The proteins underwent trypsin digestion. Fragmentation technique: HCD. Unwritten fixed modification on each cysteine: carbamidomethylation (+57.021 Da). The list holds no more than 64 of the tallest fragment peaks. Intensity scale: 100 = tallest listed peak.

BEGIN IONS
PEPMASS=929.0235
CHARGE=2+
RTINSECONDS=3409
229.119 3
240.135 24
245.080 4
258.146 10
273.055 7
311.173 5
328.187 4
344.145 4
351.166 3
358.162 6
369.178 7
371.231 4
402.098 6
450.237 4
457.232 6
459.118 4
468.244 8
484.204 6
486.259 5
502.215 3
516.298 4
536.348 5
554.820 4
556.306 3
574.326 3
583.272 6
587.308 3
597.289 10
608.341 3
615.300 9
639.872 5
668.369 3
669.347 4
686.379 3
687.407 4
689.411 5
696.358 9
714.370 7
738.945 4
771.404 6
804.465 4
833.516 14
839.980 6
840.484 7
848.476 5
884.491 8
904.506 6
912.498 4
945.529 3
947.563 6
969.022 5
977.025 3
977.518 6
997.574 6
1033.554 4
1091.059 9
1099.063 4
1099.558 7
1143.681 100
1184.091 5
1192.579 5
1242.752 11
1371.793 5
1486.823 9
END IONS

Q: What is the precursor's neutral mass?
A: The neutral mass is 1856.032 Da, from (m/z − 1.00728) × 2.

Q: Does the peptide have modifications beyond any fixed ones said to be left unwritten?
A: Yes, it has deamidation on Q6.

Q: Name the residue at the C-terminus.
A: That is lysine (K).

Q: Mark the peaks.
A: 1143.681 [y10], 240.135 [b3-18], 833.516 [y7], 1242.752 [y11], 597.289 [b6-18], 258.146 [b3], 696.358 [b7-18], 615.300 [b6], 1486.823 [y13], 468.244 [b5-18], 714.370 [b7], 358.162 [int. LDQ(+0.98)], 457.232 [int. VLDQ(+0.98)], 947.563 [y8], 311.173 [int. PVN], 536.348 [y4], 486.259 [b5], 1371.793 [y12], 371.231 [b4], 245.080 [int. DQ(+0.98)], 344.145 [int. DQ(+0.98)V], 328.187 [int. VLD], 687.407 [int. PSLYLI], 229.119 [int. LD], 686.379 [a7], 608.341 [int. PVNPSL], 574.326 [int. PSLYL], 587.308 [a6]

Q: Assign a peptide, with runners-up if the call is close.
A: {"GTVLDQ(+0.98)VPVNPSLYLIK": "99%"}

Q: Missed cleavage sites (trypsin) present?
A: The peptide contains none.

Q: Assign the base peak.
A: m/z 1143.681 is y10: the last 10 residues (PVNPSLYLIK), charge 1+.

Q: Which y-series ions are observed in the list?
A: y4, y7, y8, y10, y11, y12 and y13.

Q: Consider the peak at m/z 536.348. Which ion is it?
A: The m/z 536.348 peak is y4, meaning the last 4 residues (YLIK), charge 1+.